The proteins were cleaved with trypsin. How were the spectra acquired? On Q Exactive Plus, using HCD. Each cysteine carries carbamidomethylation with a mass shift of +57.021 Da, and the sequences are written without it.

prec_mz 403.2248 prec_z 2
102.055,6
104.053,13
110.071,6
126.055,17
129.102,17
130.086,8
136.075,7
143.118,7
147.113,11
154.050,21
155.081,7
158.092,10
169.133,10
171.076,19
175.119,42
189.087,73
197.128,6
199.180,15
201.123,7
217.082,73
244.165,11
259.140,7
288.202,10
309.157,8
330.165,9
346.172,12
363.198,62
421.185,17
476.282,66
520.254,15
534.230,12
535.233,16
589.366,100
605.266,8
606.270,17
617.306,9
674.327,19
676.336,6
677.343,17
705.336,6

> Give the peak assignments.
102.06 → E immonium
158.09 → y1-NH3
175.12 → y1
189.09 → a2
201.12 → internal IS
217.08 → b2
259.14 → y2-NH3
330.17 → b3
346.17 → y3-NH3
363.20 → y3
476.28 → y4
589.37 → y5

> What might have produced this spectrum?
1) SELISTR (95%)
Probable second peptide in the scan: MGPVMDR (2+), giving y3 421.19, y4 520.25, y5 617.31, y6 674.33